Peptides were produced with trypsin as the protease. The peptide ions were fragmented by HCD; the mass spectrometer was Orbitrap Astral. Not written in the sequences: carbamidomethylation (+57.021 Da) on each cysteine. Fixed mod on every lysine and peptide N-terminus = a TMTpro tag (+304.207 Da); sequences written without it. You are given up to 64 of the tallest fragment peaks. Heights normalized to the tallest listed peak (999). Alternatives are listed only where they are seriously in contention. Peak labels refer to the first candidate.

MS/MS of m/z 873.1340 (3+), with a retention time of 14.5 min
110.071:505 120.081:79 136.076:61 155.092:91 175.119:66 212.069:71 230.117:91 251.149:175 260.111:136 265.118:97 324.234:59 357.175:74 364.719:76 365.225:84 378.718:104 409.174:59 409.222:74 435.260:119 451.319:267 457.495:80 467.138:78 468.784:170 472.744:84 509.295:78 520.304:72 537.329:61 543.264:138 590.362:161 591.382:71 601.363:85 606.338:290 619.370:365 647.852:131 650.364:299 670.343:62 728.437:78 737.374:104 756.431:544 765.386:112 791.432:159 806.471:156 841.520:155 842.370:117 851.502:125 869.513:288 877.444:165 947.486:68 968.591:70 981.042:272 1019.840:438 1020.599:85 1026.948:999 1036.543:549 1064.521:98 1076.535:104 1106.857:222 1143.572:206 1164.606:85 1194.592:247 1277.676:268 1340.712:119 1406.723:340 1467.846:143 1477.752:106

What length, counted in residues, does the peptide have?
Peptide length = 20 residues.

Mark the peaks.
175.12: y1
409.22: y3
650.36: y5
765.39: y6
1036.54: y9
1164.61: y10
1277.68: y11
1406.72: y12
520.30: b2
619.37: b3
756.43: b4
378.72: b4²⁺
869.51: b5
435.26: b5²⁺
968.59: b6
606.34: b8²⁺
1340.71: b9
791.43: b11²⁺
947.49: y8-H2O
601.36: b3-H2O
851.50: b5-H2O
591.38: a3
728.44: a4
841.52: a5
251.15: internal HI
357.18: internal NEI
110.07: imm H
120.08: imm F

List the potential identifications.
QSVHIVENEIQASIDQIFSR
Est. probability: 99%

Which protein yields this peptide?
Golgi SNAP receptor complex member 2 (GOSR2, O14653), residues 28 to 47.

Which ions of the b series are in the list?
b2, b3, b4, b5, b6, b8, b9 and b11.

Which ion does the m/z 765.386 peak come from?
m/z: 765.386 | Ion: y6 | Description: the last 6 residues (DQIFSR), charge 1+

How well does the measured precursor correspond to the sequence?
Theoretical m/z = 873.1350, thus error = -1.2 ppm.